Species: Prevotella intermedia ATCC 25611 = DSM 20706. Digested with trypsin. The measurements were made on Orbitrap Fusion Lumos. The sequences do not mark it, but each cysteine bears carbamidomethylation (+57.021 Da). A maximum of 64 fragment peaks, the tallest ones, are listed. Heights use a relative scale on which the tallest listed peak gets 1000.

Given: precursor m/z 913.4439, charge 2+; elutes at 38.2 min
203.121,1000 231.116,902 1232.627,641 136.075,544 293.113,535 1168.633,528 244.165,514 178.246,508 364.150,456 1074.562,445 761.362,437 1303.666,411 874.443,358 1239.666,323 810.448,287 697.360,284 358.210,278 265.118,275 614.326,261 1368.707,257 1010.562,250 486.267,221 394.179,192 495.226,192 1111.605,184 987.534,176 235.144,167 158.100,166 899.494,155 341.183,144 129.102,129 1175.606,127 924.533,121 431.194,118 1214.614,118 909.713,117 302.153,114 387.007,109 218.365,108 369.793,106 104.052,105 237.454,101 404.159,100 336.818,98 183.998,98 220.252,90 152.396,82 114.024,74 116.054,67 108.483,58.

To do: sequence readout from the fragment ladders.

The precursor at m/z 913.4439 with charge 2+ has a neutral mass of 1824.873 Da.

y series from the C-terminal end, starting value H2O + H+ (19.018):
y2 244.165: +225.147 = possibly K + P (order not shown)
y3 358.210: +114.045 = N
y4 486.267: +128.057 = Q
y5 614.326: +128.059 = Q
y6 761.362: +147.036 = M(+15.99)
y7 874.443: +113.081 = L/I
y8 987.534: +113.091 = L/I
y9 1074.562: +87.028 = S
y10 1175.606: +101.044 = T
y11 1232.627: +57.021 = G
y12 1303.666: +71.039 = A
Subtract the last y ion from the whole peptide (MH+): 522.21 = an unassigned stretch

We read the b series from the N-terminus, starting from a proton (1.007):
b2 231.116: +230.109 = possibly E + T, or M + V (order not shown)
b3 394.179: +163.063 = Y

Across the two ladders, b 394.179 to the complement of y 1303.666: 129.04 = E

That gives [230.109]YEAGTSLLM[Oxidation]QQN[225.147]; these steps do not settle the rest. Mass does not tell L from I, so L stands for either.

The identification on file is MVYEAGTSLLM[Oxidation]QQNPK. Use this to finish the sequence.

230.109: MV, 230.109 by calculation
225.147: PK, 225.148 by calculation
Peptide mass: 1824.875 Da (calculated).

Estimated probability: 99%
Peak identities:
  244.17 y2
  358.21 y3
  486.27 y4
  614.33 y5
  761.36 y6
  874.44 y7
  987.53 y8
  1074.56 y9
  1175.61 y10
  1232.63 y11
  1303.67 y12
  231.12 b2
  394.18 b3
  129.10 y1-H2O
  341.18 y3-NH3
  697.36 y6-CH4SO
  810.45 y7-CH4SO
  1010.56 y9-CH4SO
  1111.61 y10-CH4SO
  1168.63 y11-CH4SO
  1214.61 y11-H2O
  1239.67 y12-CH4SO
  1368.71 y13-CH4SO
  203.12 a2
  265.12 internal YE-CO
  293.11 internal YE
  364.15 internal YEA
  404.16 internal M[Oxidation]QQ
  104.05 imm(M)
  136.08 imm(Y)